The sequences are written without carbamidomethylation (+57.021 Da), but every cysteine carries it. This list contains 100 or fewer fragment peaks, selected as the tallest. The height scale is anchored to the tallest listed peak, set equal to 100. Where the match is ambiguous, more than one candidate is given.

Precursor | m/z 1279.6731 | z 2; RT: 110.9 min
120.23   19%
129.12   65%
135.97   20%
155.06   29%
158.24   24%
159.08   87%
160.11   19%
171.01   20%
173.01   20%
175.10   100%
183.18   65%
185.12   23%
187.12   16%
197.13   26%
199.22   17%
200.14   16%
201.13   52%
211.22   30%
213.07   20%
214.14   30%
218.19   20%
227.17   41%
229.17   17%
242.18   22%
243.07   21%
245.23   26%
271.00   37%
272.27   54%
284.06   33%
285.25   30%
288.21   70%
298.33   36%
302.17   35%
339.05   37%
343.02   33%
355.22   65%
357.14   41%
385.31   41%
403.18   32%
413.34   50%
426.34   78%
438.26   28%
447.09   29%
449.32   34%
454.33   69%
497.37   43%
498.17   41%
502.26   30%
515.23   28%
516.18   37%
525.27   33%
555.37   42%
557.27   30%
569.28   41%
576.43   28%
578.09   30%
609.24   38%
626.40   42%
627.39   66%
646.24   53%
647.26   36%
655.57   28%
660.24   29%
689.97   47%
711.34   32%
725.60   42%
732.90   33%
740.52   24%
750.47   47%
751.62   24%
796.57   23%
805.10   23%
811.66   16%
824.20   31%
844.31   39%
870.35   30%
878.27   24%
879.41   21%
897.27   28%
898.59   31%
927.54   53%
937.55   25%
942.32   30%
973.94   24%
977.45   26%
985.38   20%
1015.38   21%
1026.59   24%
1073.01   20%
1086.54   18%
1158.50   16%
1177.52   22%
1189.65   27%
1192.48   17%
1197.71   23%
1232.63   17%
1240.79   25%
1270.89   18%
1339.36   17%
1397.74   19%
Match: KLLVAEASDIAEEYYISFLLDR
Confidence: 0.99
Modifications: none
Monoisotopic mass: 2557.3316 Da
Precursor error: +0.0 ppm
Explained intensity: 25%
Cleavages seen: 13 of 21
Neutral mass: 2557.332 Da
Order not fixed by the main ion series: K1-L2, E6-A7, S8-D9, I10-E12, Y15-I16, S17-F18, L20-D21
Fragment assignments: 175.10 (y(1) +R) | 403.18 (y(3) +LD) | 516.18 (y(4) +L) | 750.47 (y(6) +SF) | 1026.59 (y(8) +YI) | 1189.65 (y(9) +Y) | 242.18 (b(2) +KL) | 355.22 (b(3) +L) | 454.33 (b(4) +V) | 525.27 (b(5) +A) | 725.60 (b(7) +EA) | 927.54 (b(9) +SD) | 1240.79 (b(12) +IAE) | 214.14 (a(2)) | 426.34 (a(4)) | 497.37 (a(5)) | 626.40 (a(6)) | 1270.89 (precursor-H2O²⁺) | 120.23 (Imm-F) | 135.97 (Imm-Y) | 751.62 (y(6)+i)

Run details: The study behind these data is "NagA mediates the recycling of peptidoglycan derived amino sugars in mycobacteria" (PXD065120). Taxonomy: Mycolicibacterium smegmatis. Sample details: material: whole cells; medium: Middlebrook 7H9; time: mid-exponential phase (OD600 0.8); genotype: wild type. The protease used was trypsin. The mass spectrometer used for acquisition was Orbitrap Fusion. Fragments were measured at unit resolution, so match them within 0.5 m/z.